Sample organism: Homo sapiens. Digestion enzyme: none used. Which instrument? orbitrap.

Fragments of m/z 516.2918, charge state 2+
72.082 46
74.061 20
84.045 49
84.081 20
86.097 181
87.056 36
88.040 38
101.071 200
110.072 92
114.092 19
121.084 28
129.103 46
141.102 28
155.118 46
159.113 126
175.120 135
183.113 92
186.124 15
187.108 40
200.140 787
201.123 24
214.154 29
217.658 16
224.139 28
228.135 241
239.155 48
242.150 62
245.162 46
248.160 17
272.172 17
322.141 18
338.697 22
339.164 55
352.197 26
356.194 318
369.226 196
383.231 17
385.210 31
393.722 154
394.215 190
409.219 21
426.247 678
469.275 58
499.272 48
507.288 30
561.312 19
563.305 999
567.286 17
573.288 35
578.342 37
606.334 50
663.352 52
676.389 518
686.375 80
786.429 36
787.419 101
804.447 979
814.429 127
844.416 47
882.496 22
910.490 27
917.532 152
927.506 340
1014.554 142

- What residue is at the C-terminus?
  Residue: arginine (R).

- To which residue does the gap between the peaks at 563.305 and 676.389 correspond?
  The distance between the peaks is 113.084, which fits the residue mass of leucine or isoleucine (L/I), 113.084.

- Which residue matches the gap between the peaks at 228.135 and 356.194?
  The peaks are 128.059 apart, matching glutamine (Q) with residue mass 128.059.

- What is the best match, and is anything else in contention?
  NIQLHGPPR, probability 99%

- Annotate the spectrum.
  - y5, 563.31
- y7, 804.45
- a2, 200.14
- y4, 426.25
- y6, 676.39
- b3, 356.19
- b2, 228.14
- Imm-Q, 101.07
- y3, 369.23
- y7-NH3^2, 394.22
- Imm-L/I, 86.10
- y8, 917.53
- y1, 175.12
- y7-NH3, 787.42
- Imm-H, 110.07
- IQ internal, 242.15
- b4, 469.28
- b3-NH3, 339.16
- b6, 663.35
- b5, 606.33
- Imm-Q-NH3, 84.05
- a5, 578.34
- a1, 87.06
- prec-H2O^2, 507.29
- IQ-CO internal, 214.15
- y3-NH3, 352.20
- y6^2, 338.70
- y4-NH3, 409.22
- y2, 272.17

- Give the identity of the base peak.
  Peak m/z 563.305 -> y5: the last 5 residues (HGPPR), charge 1+.